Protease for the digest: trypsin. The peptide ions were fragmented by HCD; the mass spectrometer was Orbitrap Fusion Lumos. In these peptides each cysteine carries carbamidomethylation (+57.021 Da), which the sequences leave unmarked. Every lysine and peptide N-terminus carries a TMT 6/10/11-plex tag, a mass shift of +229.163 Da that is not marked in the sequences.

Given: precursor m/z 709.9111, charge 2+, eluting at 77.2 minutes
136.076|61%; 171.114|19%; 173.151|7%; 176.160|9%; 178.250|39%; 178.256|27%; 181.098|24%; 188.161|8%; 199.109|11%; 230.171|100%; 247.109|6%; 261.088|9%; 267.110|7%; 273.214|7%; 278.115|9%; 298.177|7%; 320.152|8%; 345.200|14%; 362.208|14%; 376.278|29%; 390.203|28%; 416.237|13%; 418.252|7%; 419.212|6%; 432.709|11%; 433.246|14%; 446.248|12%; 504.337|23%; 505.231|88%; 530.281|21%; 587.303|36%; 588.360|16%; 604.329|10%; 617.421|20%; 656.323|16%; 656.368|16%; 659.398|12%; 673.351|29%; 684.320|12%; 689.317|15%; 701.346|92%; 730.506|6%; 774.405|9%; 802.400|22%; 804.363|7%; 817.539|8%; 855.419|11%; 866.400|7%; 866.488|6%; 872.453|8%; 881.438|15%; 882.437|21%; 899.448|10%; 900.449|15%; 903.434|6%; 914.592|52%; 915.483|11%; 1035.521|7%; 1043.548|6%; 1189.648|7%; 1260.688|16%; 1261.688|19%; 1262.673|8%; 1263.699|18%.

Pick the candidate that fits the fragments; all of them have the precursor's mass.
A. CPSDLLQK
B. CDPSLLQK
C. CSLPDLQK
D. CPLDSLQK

B = CDPSLLQK. The b and y ion matches total 9 for A, 12 for B, 7 for C and 7 for D.

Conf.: 0.99
Explained peaks: 230.171 is cleaved tag, 505.231 is b2+, 914.592 is y6+, 376.278 is y1+, 390.203 is b1+, 504.337 is y2+, 802.400 is b5+, 617.421 is y3+, 689.317 is b4+, 362.208 is a1+, 915.483 is b6+, 774.405 is a5+, 817.539 is y5+, 298.177 is internal PSL, 730.506 is y4+, 1043.548 is b7+